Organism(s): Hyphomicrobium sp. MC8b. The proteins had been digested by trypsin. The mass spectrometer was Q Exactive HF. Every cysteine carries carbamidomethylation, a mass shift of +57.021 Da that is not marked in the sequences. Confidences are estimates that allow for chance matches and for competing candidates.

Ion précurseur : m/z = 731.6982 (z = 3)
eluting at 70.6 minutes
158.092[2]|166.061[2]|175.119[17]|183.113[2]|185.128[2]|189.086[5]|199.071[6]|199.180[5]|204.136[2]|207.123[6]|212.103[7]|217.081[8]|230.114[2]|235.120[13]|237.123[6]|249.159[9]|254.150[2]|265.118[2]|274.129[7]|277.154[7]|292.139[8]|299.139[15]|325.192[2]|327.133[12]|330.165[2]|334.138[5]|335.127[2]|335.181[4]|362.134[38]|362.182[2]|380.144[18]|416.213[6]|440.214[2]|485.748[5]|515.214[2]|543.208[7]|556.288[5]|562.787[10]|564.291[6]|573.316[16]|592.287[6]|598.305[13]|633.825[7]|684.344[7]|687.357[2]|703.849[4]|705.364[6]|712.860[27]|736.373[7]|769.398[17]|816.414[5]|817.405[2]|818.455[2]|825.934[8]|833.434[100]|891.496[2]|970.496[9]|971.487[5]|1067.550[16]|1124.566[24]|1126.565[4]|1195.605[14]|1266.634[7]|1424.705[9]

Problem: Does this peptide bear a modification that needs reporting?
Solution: No, none to report.

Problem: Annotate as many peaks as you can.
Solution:
ion	m/z
y1-17	158.092
y1	175.119
a2	189.086
b2-18	199.071
internal PH-28	207.123
internal GTA-18	212.103
b2	217.081
internal GTA	230.114
internal PH	235.120
internal TY-28	237.123
internal YL-28	249.159
internal TY	265.118
internal YL	277.154
internal GPH	292.139
internal YY-28	299.139
internal YY	327.133
b3-18	362.134
b3	380.144
internal YYL	440.214
y8(2+)	485.748
a4	515.214
b4	543.208
y5-17	556.288
y10(2+)	562.787
y5	573.316
internal PHPYP	592.287
y11(2+)	598.305
y12(2+)	633.825
y13(2+)	684.344
y14-18(2+)	703.849
y14(2+)	712.860
y6	736.373
y15(2+)	769.398
y7-17	816.414
y16(2+)	825.934
y7	833.434
y8	970.496
y9	1067.550
y10	1124.566
y11	1195.605
y12	1266.634
y14	1424.705

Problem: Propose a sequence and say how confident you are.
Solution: DTYYLIGTAAGPHPYPAMVR
Conf.: 99%
Other possibilities: nothing close

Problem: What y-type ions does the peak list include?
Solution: y1, y5, y6, y7, y8, y9, y10, y11, y12, y13, y14, y15 and y16.

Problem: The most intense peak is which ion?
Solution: m/z 833.434 = y7; the last 7 residues (PYPAMVR), charge 1+.

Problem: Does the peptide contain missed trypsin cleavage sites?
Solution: No, none.